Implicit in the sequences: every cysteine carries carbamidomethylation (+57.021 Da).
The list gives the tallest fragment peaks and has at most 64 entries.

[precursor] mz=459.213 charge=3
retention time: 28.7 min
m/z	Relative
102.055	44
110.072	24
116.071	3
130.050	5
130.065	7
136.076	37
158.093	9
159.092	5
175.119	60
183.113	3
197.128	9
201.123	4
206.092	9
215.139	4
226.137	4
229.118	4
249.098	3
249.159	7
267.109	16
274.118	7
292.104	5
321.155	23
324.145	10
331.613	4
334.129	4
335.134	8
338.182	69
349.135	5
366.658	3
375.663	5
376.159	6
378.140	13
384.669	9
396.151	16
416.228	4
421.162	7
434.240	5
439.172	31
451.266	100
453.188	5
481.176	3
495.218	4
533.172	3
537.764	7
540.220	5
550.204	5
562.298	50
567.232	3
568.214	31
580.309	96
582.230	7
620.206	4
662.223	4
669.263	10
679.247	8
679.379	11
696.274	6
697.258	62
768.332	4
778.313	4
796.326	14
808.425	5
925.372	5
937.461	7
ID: N(+0.98)WHEEVELYR
How sure: very strong
Mods: deamidation on N1
Chemical formula: C62H86N16O20
Matched intensity: 88%
Backbone bonds with an ion: 8 of 9
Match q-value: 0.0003
Source protein: Apolipoprotein A-I (APOA1, A0A452S0P0)
Position in protein: 130-139
Precursor neutral mass: 1374.617 Da
Order taken from the database: N1-W2
Peak identities: 175.119 = y1, 338.182 = y2, 451.266 = y3, 226.137 = y3(2+), 580.309 = y4, 679.379 = y5, 808.425 = y6, 937.461 = y7, 537.764 = y8(2+), 439.172 = b3, 568.214 = b4, 697.258 = b5, 349.135 = b5(2+), 796.326 = b6, 925.372 = b7, 158.093 = y1-17, 321.155 = y2-17, 434.240 = y3-17, 562.298 = y4-18, 421.162 = b3-18, 550.204 = b4-18, 679.247 = b5-18, 778.313 = b6-18, 274.118 = a2, 540.220 = a4, 669.263 = a5, 768.332 = a6, 201.123 = internal EV-28, 229.118 = internal EV, 249.098 = internal HE-18, 267.109 = internal HE, 324.145 = internal WH, 378.140 = internal HEE-18, 396.151 = internal HEE, 453.188 = internal WHE, 495.218 = internal HEEV, 582.230 = internal WHEE, 102.055 = imm. E, 110.072 = imm. H, 136.076 = imm. Y, 159.092 = imm. W

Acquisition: Organism of origin: Ursus arctos arctos. The sample: material: blood plasma (EDTA); extract: 50K MWCO filter permeate. enzyme=trypsin. Fragmentation was carried out by HCD, with Q Exactive HF as the instrument.